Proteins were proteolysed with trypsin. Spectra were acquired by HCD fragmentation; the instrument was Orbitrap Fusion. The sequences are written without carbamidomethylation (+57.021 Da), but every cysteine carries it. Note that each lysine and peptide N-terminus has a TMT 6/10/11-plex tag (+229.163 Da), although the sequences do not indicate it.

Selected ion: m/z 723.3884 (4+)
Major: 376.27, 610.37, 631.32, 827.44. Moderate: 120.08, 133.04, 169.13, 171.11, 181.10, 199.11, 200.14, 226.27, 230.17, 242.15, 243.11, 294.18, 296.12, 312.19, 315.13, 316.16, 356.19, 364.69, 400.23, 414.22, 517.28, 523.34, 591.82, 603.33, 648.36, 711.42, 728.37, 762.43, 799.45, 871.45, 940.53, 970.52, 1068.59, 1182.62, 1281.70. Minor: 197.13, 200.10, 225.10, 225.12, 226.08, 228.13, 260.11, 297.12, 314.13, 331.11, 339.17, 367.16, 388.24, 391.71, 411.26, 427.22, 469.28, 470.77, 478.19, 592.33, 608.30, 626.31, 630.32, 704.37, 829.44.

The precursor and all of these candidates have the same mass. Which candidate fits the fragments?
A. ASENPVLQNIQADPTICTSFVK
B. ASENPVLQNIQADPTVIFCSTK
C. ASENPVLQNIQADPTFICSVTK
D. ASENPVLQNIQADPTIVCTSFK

Choose D, ASENPVLQNIQADPTIVCTSFK. The b and y ions that match come to 11 for A, 11 for B, 10 for C and 15 for D.

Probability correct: 0.99
Fragment matches:
120.08: immonium F
133.04: immonium C(cam)
169.13: int. PV-CO
171.11: int. PT-CO
181.10: int. PT-H2O
197.13: int. PV
199.11: int. PT
200.10: int. QA
200.14: int. NI-CO
228.13: int. NI
230.17: cleaved tag
242.15: int. LQ
243.11: int. QN
260.11: int. VC
294.18: int. PTI-H2O
296.12: int. DPT-H2O
312.19: int. PTI
314.13: int. DPT
315.13: int. QAD
356.19: int. LQN
376.27: y1
388.24: b2
411.26: int. PTIV
427.22: y5-H2O++
469.28: int. LQNI
517.28: b3
523.34: y2
603.33: a4
610.37: y3
631.32: b4
711.42: y4
728.37: b5
799.45: a6
827.44: b6
871.45: y5
940.53: b7
970.52: y6
1068.59: b8
1182.62: b9
1281.70: y9